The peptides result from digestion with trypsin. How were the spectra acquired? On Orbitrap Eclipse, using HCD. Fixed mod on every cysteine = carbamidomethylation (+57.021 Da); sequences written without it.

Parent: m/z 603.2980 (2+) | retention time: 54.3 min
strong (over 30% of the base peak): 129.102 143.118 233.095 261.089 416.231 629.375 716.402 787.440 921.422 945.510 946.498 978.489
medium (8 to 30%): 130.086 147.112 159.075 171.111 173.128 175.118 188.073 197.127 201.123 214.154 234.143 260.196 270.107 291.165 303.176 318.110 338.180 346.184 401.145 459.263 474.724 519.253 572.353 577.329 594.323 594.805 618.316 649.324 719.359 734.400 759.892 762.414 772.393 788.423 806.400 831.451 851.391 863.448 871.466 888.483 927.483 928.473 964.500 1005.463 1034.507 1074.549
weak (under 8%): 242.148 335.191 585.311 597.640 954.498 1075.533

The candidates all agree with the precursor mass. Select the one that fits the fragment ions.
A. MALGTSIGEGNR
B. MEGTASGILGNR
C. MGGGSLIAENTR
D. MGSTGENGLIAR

B
How many b and y ions match? 3 for A, 12 for B, 3 for C and 2 for D.

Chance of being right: 0.99
Peak identities: y1+ = 175.118, a2+ = 233.095, b2+ = 261.089, b3+ = 318.110, y3+ = 346.184, b4-H2O+ = 401.145, y4+ = 459.263, y5+ = 572.353, y6+ = 629.375, y7+ = 716.402, y8+ = 787.440, y9-NH3+ = 871.466, y9+ = 888.483, y10-H2O+ = 927.483, y10-NH3+ = 928.473, y10+ = 945.510, y11+ = 1074.549
Looks chimeric with: GIIDSTVSEQR (2+, m/z 602.81): b2+ = 171.111, y2+ = 303.176, y4+ = 519.253, y5+ = 618.316, y7+ = 806.400, y8+ = 921.422, y9+ = 1034.507